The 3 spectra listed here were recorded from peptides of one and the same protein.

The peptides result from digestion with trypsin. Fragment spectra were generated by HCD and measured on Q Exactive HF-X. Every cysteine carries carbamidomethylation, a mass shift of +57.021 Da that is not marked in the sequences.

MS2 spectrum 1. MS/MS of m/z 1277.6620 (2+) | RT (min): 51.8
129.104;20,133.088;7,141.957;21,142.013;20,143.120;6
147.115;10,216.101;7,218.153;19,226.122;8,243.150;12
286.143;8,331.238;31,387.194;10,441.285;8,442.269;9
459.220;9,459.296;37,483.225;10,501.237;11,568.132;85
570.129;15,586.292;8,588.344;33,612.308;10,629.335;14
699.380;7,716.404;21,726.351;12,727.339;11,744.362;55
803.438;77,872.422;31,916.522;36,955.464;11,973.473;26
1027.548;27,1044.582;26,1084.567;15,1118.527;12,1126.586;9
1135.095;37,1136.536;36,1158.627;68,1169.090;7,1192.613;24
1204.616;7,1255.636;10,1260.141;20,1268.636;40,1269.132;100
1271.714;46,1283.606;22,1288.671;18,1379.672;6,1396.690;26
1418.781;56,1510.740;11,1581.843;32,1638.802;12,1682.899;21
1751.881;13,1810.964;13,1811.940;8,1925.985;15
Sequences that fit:
1) GIDTNKDQTYFLNQLSQEQLAK (confidence 99%)
Peak assignments:
147.115 → y1
218.153 → y2
331.238 → y3
459.296 → y4
588.344 → y5
716.404 → y6
803.438 → y7
916.522 → y8
1044.582 → y9
1158.627 → y10
1271.714 → y11
1418.781 → y12
1581.843 → y13
1682.899 → y14
1810.964 → y15
1925.985 → y16
1027.548 → y17++
1084.567 → y18++
1135.095 → y19++
1192.613 → y20++
286.143 → b3
387.194 → b4
501.237 → b5
629.335 → b6
744.362 → b7
872.422 → b8
973.473 → b9
1136.536 → b10
1283.606 → b11
1396.690 → b12
1510.740 → b13
1638.802 → b14
1751.881 → b15
1169.090 → b20++
1204.616 → b21++
129.104 → y1-H2O
441.285 → y4-H2O
442.269 → y4-NH3
699.380 → y6-NH3
1126.586 → y19-NH3++
483.225 → b5-H2O
612.308 → b6-NH3
726.351 → b7-H2O
727.339 → b7-NH3
955.464 → b9-H2O
1118.527 → b10-H2O
1379.672 → b12-NH3
143.120 → a2
216.101 → int(TN)
243.150 → int(NK)

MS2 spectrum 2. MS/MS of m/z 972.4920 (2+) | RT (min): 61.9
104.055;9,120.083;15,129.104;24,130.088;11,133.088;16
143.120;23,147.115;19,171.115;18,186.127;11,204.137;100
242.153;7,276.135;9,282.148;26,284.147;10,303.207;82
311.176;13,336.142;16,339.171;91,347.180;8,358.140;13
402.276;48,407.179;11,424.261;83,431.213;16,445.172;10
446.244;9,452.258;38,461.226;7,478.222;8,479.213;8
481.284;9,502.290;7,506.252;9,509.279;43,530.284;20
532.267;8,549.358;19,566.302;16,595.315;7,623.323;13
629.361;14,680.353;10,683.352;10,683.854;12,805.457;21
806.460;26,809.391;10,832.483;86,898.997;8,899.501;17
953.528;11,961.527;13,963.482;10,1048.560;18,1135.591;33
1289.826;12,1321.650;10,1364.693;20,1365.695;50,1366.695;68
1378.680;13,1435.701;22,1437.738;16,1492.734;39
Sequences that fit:
1) [-17.0265]-QGLGIGGGGESSEPWFVVGK (confidence 99%)
Peak assignments:
147.115 → y1
204.137 → y2
303.207 → y3
402.276 → y4
832.483 → y7
961.527 → y8
1048.560 → y9
1135.591 → y10
1321.650 → y12
1378.680 → y13
1435.701 → y14
1492.734 → y15
282.148 → b3
339.171 → b4
452.258 → b5
509.279 → b6
566.302 → b7
623.323 → b8
809.391 → b10
129.104 → y1-H2O
130.088 → y1-NH3
186.127 → y2-H2O
311.176 → a4
424.261 → a5
481.284 → a6
963.482 → p-H2O++
431.213 → int(PWF)
530.284 → int(PWFV)
120.083 → F immonium
Likely interfering peptide: AVMGFAPDAEFPLTFAEK, charge 2, m/z 970.99; its peaks: b2 171.115, b5 506.252, y5 595.315, y7 805.457, y12 1364.693

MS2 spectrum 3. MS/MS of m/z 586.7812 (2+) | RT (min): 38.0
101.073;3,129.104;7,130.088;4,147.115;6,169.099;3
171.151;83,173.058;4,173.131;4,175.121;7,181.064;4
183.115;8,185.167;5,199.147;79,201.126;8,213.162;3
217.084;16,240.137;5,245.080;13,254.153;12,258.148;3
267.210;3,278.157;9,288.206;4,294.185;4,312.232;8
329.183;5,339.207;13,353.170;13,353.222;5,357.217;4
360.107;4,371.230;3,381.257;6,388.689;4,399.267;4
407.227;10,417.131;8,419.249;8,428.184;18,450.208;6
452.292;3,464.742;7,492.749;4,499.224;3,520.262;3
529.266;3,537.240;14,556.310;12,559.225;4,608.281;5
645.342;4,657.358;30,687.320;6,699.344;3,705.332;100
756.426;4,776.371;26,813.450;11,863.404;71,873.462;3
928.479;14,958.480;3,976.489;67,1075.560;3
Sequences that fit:
1) DEDGVTHMLR (confidence 99%)
Peak assignments:
175.121 → y1
288.206 → y2
419.249 → y3
556.310 → y4
657.358 → y5
329.183 → y5++
756.426 → y6
813.450 → y7
407.227 → y7++
928.479 → y8
464.742 → y8++
529.266 → y9++
245.080 → b2
360.107 → b3
417.131 → b4
520.262 → y9-H2O++
217.084 → a2

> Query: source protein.
tRNA-specific 2-thiouridylase MnmA (mnmA, A0A5F0N084, Carnobacterium divergens).

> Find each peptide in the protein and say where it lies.
DEDGVTHMLR (139-148), GIDTNKDQTYFLNQLSQEQLAK (149-170), QGLGIGGGGESSEPWFVVGK (249-268).

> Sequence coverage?
14% of the protein: 52 of 378 residues.